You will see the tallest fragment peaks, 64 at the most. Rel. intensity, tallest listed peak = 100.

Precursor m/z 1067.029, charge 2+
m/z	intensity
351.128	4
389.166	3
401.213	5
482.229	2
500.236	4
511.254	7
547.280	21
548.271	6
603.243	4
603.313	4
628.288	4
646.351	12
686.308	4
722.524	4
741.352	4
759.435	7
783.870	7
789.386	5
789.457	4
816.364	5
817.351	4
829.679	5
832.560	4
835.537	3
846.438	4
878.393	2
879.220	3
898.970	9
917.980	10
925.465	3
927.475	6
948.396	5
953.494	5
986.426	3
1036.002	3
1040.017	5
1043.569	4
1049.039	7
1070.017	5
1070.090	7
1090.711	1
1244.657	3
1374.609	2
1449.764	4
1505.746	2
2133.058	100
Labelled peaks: 547.280 y5, 646.351 y6, 759.435 y7, 500.236 b5, 628.288 b6, 1043.569 y10, 1244.657 y12, 986.426 b10-NH3, 1374.609 b14, 1505.746 y15, 482.229 b5-H2O
Candidate: DPSSIQGGFNSGNLLVGDISR
Conf.: strong, 90%
Calculated mass: 2132.0498 Da
Bond coverage: 7 of 20
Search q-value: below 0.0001
Protein: Vitamin B12 receptor (CCNA_01826, A0A0H3C7I0)
Residues: 123-143
Peptide ends: one end was not made by the enzyme

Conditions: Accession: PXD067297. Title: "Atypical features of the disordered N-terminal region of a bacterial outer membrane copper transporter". Species sampled: Caulobacter vibrioides NA1000. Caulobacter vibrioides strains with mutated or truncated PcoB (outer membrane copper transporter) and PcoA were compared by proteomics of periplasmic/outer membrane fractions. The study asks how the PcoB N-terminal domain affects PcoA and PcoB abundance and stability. Sample conditions: strain: NA1000; medium: PYE. The proteins underwent trypsin digestion. The mass spectrometer used for acquisition was timsTOF Pro.